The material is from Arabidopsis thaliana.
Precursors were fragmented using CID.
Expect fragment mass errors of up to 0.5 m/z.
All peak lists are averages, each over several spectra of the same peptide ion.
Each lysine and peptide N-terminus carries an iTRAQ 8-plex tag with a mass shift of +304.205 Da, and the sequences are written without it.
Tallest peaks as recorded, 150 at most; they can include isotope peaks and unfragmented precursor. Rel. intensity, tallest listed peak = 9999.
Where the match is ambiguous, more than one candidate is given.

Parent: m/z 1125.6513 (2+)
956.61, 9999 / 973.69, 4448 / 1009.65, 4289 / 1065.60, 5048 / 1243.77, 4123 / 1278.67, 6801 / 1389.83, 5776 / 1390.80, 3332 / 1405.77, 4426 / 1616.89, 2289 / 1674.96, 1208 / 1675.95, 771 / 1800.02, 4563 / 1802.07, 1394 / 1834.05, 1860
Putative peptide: LASGEVFGPDQPIALK
How sure: 90%
Modifications: only the fixed ones | Molecular formula: C89[13C]14H168N24[15N]2O29 | Calculated mass: 2249.2881 Da | Cleavages seen: 6 of 15 | Residues the ladder does not order: L1-S3, G4-V6, F7-G8, P9-D10, P12-L15
Fragment matches: 956.61: y_6-NH3+; 973.69: y_6+; 1065.60: b_8+; 1389.83: y_10+; 1390.80: y_10+ isotope; 1405.77: b_11+; 1674.96: y_13+; 1675.95: y_13+ isotope; 1800.02: b_15+